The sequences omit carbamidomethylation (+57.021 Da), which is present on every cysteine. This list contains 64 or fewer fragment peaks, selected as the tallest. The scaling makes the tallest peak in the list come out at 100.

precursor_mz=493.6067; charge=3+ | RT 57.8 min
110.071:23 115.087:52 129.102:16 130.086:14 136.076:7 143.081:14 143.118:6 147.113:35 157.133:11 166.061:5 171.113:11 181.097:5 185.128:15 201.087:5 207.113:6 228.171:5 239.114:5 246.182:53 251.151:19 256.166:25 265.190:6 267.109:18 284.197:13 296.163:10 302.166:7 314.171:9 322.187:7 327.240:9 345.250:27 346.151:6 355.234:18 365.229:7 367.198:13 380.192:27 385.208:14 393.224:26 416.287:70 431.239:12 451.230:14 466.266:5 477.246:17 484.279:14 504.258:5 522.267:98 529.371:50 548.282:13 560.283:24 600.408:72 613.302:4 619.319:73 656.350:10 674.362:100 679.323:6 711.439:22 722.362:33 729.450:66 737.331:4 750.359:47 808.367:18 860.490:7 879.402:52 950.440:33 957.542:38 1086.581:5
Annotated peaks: 147.113 y1; 246.182 y2; 345.250 y3; 416.287 y4; 529.371 y5; 265.190 y5(2+); 600.408 y6; 729.450 y7; 365.229 y7(2+); 860.490 y8; 957.542 y9; 1086.581 y10; 143.081 b2; 256.166 b3; 393.224 b4; 522.267 b5; 619.319 b6; 750.359 b7; 879.402 b8; 950.440 b9; 129.102 y1-H2O; 130.086 y1-NH3; 327.240 y3-H2O; 711.439 y7-H2O; 504.258 b5-H2O; 115.087 a2; 228.171 a3; 722.362 a7; 143.118 AV-CO internal; 157.133 AL-CO internal; 171.113 AV internal; 185.128 AL internal; 201.087 EA internal; 239.114 HE-CO internal; 251.151 LH internal; 267.109 HE internal; 284.197 LAV internal; 296.163 EAL-H2O internal; 314.171 EAL internal; 322.187 ALH internal; 355.234 ALAV internal; 380.192 LHE internal; 385.208 EALA internal; 451.230 ALHE internal; 477.246 LHEP internal; 613.302 PMEALA internal; 110.071 imm H
Likeliest peptide: AALHEPMEALAVVK, firm
Formula: C66H111N17O19S
Mass error: +1.3 ppm
Explained intensity: 82%
Cleavages seen: 12 of 13
Observed mass: 1477.798 Da
Order not fixed by the main ion series: none

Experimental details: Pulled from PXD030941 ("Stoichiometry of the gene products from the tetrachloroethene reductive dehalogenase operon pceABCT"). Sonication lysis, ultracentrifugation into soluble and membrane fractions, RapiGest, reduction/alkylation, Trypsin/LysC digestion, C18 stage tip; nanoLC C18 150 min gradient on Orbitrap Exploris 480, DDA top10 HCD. Protease for the digest: trypsin. The instrument used was Orbitrap Exploris 480.